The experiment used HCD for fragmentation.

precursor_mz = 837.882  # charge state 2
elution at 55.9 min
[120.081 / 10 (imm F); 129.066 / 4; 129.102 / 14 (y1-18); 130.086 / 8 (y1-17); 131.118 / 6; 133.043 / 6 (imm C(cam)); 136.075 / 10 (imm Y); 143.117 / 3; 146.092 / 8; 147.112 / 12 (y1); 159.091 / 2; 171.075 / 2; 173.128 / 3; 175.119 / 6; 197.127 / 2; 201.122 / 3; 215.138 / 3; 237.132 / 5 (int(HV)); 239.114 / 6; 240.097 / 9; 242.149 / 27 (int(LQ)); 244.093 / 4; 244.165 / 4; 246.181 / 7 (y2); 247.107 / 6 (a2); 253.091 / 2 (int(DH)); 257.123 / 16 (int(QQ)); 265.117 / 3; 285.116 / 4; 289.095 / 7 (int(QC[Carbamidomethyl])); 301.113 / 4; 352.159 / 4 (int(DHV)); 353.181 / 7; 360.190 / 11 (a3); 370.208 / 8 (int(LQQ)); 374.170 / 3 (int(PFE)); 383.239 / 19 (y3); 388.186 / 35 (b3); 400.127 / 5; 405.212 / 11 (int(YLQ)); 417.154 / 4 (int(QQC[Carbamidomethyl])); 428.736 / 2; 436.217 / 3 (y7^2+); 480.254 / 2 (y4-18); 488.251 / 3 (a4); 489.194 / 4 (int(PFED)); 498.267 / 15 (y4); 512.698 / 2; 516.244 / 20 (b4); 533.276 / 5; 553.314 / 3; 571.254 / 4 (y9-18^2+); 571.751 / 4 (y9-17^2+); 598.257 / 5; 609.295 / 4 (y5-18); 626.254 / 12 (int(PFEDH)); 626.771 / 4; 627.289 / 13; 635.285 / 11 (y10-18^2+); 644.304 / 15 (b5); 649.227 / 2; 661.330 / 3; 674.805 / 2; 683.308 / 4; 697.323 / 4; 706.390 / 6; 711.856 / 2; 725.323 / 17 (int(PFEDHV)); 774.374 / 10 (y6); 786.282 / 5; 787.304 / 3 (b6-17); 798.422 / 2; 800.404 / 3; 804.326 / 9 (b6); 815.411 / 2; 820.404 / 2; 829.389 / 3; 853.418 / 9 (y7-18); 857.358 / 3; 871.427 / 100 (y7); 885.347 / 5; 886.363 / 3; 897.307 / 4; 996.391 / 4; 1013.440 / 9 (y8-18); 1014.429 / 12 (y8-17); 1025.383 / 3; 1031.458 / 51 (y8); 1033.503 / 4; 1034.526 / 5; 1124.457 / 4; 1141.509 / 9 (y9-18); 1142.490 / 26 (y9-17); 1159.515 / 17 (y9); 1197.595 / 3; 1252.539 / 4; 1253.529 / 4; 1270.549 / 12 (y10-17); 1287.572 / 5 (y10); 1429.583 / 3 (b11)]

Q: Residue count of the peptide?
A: Its length is 13 residues.

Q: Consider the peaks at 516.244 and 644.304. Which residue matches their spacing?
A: The step is 128.060; glutamine (Q) has residue mass 128.059 and matches it.

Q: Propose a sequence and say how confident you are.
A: [Gln->pyro-Glu]-QYLQQC[Carbamidomethyl]PFEDHVK
Probability correct: 99%